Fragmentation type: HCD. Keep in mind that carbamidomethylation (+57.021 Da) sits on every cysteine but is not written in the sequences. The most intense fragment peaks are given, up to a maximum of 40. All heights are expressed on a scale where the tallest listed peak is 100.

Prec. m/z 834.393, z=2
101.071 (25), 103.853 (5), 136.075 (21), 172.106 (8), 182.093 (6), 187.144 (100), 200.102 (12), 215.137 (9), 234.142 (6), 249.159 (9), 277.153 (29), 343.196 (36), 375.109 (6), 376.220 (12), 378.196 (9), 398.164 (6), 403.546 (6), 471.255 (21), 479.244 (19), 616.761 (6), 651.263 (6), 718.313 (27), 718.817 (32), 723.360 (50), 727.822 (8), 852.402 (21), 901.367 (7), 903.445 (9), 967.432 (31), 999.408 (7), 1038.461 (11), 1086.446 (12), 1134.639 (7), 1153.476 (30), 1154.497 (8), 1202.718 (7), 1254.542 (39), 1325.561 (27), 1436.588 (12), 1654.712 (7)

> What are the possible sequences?
TIQATDADEPFTGSSK (prob. 99%)

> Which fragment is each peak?
y_2 (234.14), y_4 (378.20), y_5 (479.24), y_7 (723.36), y_8 (852.40), y_9 (967.43), y_10 (1038.46), y_11 (1153.48), y_12 (1254.54), y_13 (1325.56), b_2 (215.14), b_3 (343.20), y_14-NH3 (1436.59), y_14-H2O^2 (718.31), y_14-NH3^2 (718.82), a_2 (187.14), internal-QA-CO (172.11), internal-QA (200.10), Imm-Q (101.07)

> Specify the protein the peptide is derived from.
Cadherin-17 (CDH17, Q12864), residues 471 to 486.